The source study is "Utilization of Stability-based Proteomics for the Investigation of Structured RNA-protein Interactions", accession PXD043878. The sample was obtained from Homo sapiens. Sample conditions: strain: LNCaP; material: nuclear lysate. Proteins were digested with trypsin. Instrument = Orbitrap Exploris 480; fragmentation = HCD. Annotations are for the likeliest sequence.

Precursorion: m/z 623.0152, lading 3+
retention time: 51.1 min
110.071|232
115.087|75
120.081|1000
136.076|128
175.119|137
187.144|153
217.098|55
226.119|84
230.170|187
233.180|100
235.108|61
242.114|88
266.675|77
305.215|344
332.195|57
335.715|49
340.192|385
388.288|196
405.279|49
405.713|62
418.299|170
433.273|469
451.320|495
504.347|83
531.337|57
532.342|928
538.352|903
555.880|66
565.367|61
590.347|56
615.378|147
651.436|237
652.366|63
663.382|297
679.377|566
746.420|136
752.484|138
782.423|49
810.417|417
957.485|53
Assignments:
- y1 +K[TMTpro], 451.32
- y2 +S, 538.35
- y3 +L, 651.44
- y4 +T, 752.48
- b1 +[TMTpro]-Q, 433.27
- b2 +V, 532.34
- b3 +M[Oxidation], 679.38
- b4 +M, 810.42
- b5 +F, 957.49
- b3-CH4SO, 615.38
- b4-CH4SO, 746.42
- a1, 405.28
- a2, 504.35
- a4, 782.42
- FS-H2O internal, 217.10
- FS internal, 235.11
- immonium F, 120.08
- whole tag, 305.22
Top hit: [TMTpro]-QVM[Oxidation]MFSATLSK[TMTpro]
ID confidence: medium, 75%
Other possibilities: [TMTpro]-QVMM[Oxidation]FSATLSK[TMTpro], very low, 25%
Species: Homo sapiens